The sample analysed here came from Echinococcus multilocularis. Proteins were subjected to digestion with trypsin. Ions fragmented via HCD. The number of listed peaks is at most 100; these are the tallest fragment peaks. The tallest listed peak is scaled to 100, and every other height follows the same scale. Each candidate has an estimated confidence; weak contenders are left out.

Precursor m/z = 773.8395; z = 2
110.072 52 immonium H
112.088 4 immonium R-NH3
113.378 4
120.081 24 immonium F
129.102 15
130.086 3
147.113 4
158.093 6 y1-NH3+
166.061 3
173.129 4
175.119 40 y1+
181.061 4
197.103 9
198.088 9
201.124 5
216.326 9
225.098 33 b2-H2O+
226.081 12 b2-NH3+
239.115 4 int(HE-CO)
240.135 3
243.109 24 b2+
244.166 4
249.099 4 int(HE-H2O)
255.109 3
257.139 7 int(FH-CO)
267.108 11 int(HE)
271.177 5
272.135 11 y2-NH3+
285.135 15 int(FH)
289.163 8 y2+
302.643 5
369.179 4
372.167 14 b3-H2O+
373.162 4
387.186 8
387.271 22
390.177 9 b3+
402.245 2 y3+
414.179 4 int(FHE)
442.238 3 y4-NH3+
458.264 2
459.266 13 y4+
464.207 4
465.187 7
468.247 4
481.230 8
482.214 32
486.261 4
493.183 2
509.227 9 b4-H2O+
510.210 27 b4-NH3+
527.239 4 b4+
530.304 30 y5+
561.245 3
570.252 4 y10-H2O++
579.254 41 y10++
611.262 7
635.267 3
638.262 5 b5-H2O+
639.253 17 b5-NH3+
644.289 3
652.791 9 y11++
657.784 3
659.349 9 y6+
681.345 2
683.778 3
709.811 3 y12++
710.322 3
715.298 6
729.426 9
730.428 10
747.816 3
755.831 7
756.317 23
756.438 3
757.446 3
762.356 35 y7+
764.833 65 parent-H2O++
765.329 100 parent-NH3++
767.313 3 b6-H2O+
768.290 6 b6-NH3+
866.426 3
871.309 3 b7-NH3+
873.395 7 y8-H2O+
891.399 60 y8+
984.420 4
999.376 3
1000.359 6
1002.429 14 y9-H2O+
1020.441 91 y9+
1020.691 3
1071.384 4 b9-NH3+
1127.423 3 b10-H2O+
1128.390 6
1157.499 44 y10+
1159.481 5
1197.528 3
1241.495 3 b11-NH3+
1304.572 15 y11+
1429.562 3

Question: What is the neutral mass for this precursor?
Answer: 1545.664 Da, obtained as 2 × (m/z − 1.00728).

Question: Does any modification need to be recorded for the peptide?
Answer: No, none.

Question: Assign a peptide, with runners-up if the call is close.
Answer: QNFHEECEAGINR 0.99

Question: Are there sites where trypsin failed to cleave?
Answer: It has none.

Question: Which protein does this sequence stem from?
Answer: Ferritin (EmuJ_000382200, A0A068Y3H6), residues 6 to 18.